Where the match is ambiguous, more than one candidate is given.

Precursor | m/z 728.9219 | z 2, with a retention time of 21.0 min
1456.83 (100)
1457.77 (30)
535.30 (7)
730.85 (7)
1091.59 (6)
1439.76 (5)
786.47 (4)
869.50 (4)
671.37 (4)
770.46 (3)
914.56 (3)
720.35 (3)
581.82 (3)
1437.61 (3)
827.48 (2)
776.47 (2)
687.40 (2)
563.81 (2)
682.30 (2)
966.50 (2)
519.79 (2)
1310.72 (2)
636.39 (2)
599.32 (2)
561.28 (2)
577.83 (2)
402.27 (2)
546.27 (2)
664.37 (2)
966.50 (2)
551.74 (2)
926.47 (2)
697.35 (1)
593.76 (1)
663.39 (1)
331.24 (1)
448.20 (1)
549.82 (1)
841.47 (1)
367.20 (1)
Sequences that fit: {"GEIDKKVVADAIAK": "high"}
Modified residues: none; Mass error: -0.3 ppm; Explained intensity: 55%; Bond coverage: 7 of 13; Source protein: Pyruvate dehydrogenase E1 component (aceE, P0AFG9); Protein's organism: Escherichia coli
Assigned peaks:
402.27 y4+
563.81 b11++
671.37 b6+
687.40 y7+
786.47 y8+
869.50 b8+
914.56 y9+
1310.72 b13+
1456.83 prec+

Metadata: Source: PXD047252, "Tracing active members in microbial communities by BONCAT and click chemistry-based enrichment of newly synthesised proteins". The study covers Saccharomyces cerevisiae and Escherichia coli str. K-12 substr. W3110. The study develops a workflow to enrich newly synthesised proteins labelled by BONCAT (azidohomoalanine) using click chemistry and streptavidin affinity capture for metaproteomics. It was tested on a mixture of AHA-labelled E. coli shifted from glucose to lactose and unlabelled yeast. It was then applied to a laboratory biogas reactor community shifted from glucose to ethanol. Cleavage enzyme: trypsin. The experiment used Bruker Daltonics timsTOF series as its mass spectrometer.